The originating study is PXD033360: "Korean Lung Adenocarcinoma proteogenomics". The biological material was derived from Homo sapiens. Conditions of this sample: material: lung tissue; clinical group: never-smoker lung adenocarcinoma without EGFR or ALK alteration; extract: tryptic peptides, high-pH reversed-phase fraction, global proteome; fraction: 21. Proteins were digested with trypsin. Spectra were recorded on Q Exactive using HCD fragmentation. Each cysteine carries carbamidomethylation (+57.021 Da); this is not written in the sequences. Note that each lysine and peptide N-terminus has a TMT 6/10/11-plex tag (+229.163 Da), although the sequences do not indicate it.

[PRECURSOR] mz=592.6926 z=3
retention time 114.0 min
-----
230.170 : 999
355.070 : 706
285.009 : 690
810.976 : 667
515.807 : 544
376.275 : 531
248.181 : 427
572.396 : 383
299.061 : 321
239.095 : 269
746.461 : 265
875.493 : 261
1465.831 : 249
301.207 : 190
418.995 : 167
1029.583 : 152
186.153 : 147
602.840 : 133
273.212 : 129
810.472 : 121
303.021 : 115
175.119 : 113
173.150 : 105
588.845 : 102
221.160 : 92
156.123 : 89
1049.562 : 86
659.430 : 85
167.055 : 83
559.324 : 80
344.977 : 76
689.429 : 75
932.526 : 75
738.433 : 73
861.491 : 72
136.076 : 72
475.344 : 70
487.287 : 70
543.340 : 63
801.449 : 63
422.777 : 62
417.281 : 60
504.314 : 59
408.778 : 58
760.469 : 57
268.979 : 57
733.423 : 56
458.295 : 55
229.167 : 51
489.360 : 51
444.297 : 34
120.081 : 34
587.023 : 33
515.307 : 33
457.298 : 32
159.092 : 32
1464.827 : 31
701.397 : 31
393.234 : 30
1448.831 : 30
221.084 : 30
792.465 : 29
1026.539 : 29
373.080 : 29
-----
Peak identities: 159.092 is W immonium | 230.170 is cleaved tag | 273.212 is a(1) | 301.207 is b(1) | 376.275 is y(1) | 422.777 is b(3)²⁺ | 458.295 is b(4)²⁺ | 475.344 is y(2) | 487.287 is b(2) | 515.807 is b(5)²⁺ | 559.324 is b(6)²⁺ | 572.396 is y(3) | 587.023 is parent-NH3³⁺ | 602.840 is b(7)²⁺ | 659.430 is y(4) | 738.433 is y(9)²⁺ | 746.461 is y(5) | 861.491 is y(6) | 932.526 is y(7)
First choice: AWKADSSPVK - 0.99
Formula: C73[13C]12H137N16[15N]3O21 | Calculated mass: 1775.0550 Da | Share of listed intensity explained: 39% | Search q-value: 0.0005 | Neutral mass: 1775.056 Da | Specificity: one end was not made by the enzyme | Residues the ladder does not order: none